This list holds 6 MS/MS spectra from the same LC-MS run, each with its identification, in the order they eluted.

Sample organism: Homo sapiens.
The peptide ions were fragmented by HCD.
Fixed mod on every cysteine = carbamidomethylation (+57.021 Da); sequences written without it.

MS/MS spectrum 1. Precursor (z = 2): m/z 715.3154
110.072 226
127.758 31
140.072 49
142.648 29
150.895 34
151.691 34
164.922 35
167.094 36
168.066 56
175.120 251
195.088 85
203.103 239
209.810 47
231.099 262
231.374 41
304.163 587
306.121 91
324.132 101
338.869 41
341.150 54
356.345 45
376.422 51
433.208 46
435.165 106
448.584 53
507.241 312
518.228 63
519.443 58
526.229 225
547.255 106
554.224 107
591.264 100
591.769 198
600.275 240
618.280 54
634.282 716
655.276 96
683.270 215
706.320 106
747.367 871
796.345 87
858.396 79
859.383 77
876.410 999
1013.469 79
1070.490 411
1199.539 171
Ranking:
1. TEQ[Deamidated]GHELSNEER (99%)
Error: +3.2 ppm
Matched intensity: 85%
Cleavages seen: 10 of 11
Source protein: 14-3-3 protein beta/alpha (YWHAB, P31946)
Organism: Homo sapiens
Fragment matches: y1 175.120 | y2 304.163 | y3 433.208 | y4 547.255 | y5 634.282 | y6 747.367 | y7 876.410 | y8 1013.469 | y8(2+) 507.241 | y9 1070.490 | y10 1199.539 | y10(2+) 600.275 | b2 231.099 | b5 554.224 | b6 683.270 | b7 796.345 | y7-18 858.396 | y7-17 859.383 | y10-18(2+) 591.264 | a2 203.103 | a5 526.229 | a6 655.276 | p-18(2+) 706.320 | int(GH-28) 167.094 | int(GH) 195.088 | int(Q[Deamidated]GH) 324.132 | H immonium 110.072

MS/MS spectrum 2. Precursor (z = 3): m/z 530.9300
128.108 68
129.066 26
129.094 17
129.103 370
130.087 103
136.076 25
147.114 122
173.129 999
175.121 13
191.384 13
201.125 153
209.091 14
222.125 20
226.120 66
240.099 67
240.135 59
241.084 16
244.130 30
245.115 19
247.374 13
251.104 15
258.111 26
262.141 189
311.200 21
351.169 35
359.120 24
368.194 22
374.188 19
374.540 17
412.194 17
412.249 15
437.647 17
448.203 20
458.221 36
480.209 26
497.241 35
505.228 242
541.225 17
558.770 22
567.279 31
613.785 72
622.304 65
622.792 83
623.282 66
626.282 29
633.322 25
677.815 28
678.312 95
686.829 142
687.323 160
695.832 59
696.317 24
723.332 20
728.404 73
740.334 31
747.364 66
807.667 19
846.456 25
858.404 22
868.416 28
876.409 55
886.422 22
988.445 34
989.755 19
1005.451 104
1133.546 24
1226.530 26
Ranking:
1. SIEQKEENKGGEDK (90%)
Error: +9.3 ppm
Matched intensity: 73%
Cleavages seen: 10 of 13
Source protein: 14-3-3 protein epsilon (YWHAE, P62258)
Organism: Homo sapiens
Fragment matches: y1 147.114 | y2 262.141 | y4 448.203 | y5 505.228 | y6 633.322 | y7 747.364 | y7(2+) 374.188 | y8 876.409 | y9 1005.451 | y10 1133.546 | y10(2+) 567.279 | y12(2+) 695.832 | b2 201.125 | b4 458.221 | y1-18 129.103 | y1-17 130.087 | y2-18 244.130 | y2-17 245.115 | y8-18 858.404 | y10-17(2+) 558.770 | y11-18(2+) 622.304 | y11-17(2+) 622.792 | y12-18(2+) 686.829 | y12-17(2+) 687.323 | a2 173.129 | int(EQ-18) 240.099 | int(EQ) 258.111 | int(GGED) 359.120

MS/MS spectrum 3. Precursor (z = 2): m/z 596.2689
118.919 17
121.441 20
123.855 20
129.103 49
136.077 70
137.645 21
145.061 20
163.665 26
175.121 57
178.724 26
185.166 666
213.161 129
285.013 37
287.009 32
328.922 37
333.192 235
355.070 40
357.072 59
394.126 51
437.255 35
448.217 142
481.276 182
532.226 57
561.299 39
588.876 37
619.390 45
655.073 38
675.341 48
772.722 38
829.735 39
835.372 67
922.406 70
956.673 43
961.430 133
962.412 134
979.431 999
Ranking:
1. [Acetyl]-IGSGCNLDSAR (90%)
Error: -9.8 ppm
Matched intensity: 50%
Cleavages seen: 7 of 10
Fragment matches: y1 175.121 | y3 333.192 | y4 448.217 | y5 561.299 | y6 675.341 | y7 835.372 | y9 979.431 | y9-18 961.430 | y9-17 962.412 | int(GS) 145.061

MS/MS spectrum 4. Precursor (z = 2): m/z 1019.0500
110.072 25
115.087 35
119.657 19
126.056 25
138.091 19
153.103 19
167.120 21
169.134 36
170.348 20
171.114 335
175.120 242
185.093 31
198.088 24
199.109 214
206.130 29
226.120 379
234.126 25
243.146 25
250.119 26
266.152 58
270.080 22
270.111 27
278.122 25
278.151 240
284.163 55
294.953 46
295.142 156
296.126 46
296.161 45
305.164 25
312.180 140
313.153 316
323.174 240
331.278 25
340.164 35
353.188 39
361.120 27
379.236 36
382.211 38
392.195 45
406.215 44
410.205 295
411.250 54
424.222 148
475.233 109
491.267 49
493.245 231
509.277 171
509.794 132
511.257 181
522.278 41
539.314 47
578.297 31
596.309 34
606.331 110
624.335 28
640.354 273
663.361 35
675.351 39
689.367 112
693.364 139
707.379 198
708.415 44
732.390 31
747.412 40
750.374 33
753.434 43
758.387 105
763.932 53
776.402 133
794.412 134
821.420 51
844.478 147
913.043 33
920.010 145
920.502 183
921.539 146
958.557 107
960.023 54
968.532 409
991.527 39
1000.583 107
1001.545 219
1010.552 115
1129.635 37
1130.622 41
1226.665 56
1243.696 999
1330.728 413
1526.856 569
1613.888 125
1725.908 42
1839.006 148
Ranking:
1. TPPQSPVSPQPPAITQVHR (99%)
Error: +2.5 ppm
Matched intensity: 81%
Cleavages seen: 15 of 18
Source protein: Smoothelin-like protein 2 (SMTNL2, Q2TAL5)
Organism: Homo sapiens
Fragment matches: y1 175.120 | y2 312.180 | y3 411.250 | y4 539.314 | y5 640.354 | y6 753.434 | y8 921.539 | y9(2+) 509.794 | y11 1243.696 | y12 1330.728 | y14 1526.856 | y14(2+) 763.932 | y15 1613.888 | y17 1839.006 | y17(2+) 920.010 | y18(2+) 968.532 | b2 199.109 | b3 296.161 | b4 424.222 | b5 511.257 | b7 707.379 | b8 794.412 | b17 1725.908 | y4-17 522.278 | y9-18 1000.583 | y9-17 1001.545 | y10-17 1129.635 | y11-17 1226.665 | y18-17(2+) 960.023 | b3-18 278.151 | b4-18 406.215 | b5-18 493.245 | b7-18 689.367 | b8-18 776.402 | a2 171.114 | p-17(2+) 1010.552 | int(SP) 185.093 | int(PQ) 226.120 | int(PPA) 266.152 | int(SPV) 284.163 | int(PQS-18) 295.142 | int(PQS) 313.153 | int(PPQ) 323.174 | int(PPAI) 379.236 | int(PPQS) 410.205 | int(PQPPA) 491.267 | int(PQSPV) 509.277 | int(PQSPVS) 596.309 | int(PPQSPV) 606.331 | H immonium 110.072

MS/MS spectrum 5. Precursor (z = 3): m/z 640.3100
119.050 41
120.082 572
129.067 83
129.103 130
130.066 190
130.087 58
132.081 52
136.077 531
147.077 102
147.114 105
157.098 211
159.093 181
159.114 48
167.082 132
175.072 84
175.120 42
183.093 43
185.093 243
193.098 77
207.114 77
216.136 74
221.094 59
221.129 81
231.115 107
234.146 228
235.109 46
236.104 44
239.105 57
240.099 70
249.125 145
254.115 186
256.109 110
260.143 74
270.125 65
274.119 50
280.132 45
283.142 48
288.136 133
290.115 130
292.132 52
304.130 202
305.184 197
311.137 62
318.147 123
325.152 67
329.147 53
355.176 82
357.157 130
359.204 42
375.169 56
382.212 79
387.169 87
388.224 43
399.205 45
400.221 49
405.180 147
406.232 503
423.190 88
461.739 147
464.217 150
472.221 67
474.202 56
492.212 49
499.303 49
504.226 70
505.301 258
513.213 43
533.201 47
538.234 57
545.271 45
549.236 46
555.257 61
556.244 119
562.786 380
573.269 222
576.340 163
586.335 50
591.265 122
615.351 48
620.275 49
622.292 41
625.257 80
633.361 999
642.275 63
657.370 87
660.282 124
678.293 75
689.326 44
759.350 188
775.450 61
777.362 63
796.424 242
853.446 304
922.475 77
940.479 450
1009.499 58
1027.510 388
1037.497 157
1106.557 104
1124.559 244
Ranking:
1. SSFTWSVPSSGYGAVTASK (90%)
Error: -1.4 ppm
Matched intensity: 73%
Cleavages seen: 14 of 18
Source protein: Smoothelin-like protein 2 (SMTNL2, Q2TAL5)
Organism: Homo sapiens
Fragment matches: y1 147.114 | y2 234.146 | y3 305.184 | y4 406.232 | y5 505.301 | y6 576.340 | y7 633.361 | y8 796.424 | y9 853.446 | y10 940.479 | y11 1027.510 | y12 1124.559 | y12(2+) 562.786 | b2 175.072 | b4 423.190 | y1-18 129.103 | y1-17 130.087 | y2-18 216.136 | y4-18 388.224 | y7-18 615.351 | y10-18 922.475 | y10-18(2+) 461.739 | y11-18 1009.499 | y12-18 1106.557 | b3-18 304.130 | b4-18 405.180 | b5-18 591.265 | b6-18 678.293 | b7-18 777.362 | a2 147.077 | int(GA) 129.067 | int(PS-28) 157.098 | int(PS-18) 167.082 | int(PS) 185.093 | int(GY-28) 193.098 | int(SF-28) 207.114 | int(GY) 221.094 | int(FT-28) 221.129 | int(FT-18) 231.115 | int(SF) 235.109 | int(FT) 249.125 | int(WS-18) 256.109 | int(TW-28) 260.143 | int(TW-18) 270.125 | int(WS) 274.119 | int(TW) 288.136 | int(YGA) 292.132 | int(PSSG) 329.147 | int(TWS-18) 357.157 | int(TWS) 375.169 | int(PSSGY) 492.212 | int(PSSGYG) 549.236 | F immonium 120.082 | Y immonium 136.077 | W immonium 159.093

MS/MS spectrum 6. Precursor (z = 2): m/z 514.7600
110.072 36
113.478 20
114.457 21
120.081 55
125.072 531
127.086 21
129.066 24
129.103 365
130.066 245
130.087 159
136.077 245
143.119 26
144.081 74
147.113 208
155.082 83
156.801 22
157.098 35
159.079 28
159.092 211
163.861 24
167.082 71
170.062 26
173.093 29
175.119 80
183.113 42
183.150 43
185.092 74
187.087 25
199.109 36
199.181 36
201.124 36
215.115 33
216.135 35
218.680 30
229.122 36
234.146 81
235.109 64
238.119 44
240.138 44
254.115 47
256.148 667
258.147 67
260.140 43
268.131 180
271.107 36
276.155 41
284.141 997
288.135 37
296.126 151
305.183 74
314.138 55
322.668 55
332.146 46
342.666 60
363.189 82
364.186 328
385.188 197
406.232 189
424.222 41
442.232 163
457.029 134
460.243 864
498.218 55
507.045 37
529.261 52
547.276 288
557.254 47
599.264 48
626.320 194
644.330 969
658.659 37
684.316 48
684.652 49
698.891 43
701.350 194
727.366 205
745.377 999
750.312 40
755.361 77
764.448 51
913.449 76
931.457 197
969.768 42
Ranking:
1. PWTPSPSEK (99%)
Error: +7.8 ppm
Matched intensity: 68%
Cleavages seen: 8 of 8
Source protein: Smoothelin-like protein 2 (SMTNL2, Q2TAL5)
Organism: Homo sapiens
Fragment matches: y1 147.113 | y2 276.155 | y3 363.189 | y4 460.243 | y5 547.276 | y6 644.330 | y6(2+) 322.668 | y7 745.377 | y8 931.457 | b2 284.141 | b3 385.188 | y1-18 129.103 | y1-17 130.087 | y2-18 258.147 | y4-18 442.232 | y5-18 529.261 | y6-18 626.320 | y7-18 727.366 | y7-18(2+) 364.186 | y8-18 913.449 | a2 256.148 | int(PS-28) 157.098 | int(PS-18) 167.082 | int(PS) 185.092 | int(TP) 199.109 | int(WT-28) 260.140 | int(WT) 288.135 | int(PSE-18) 296.126 | int(PSE) 314.138 | int(PSPSE) 498.218 | W immonium 159.092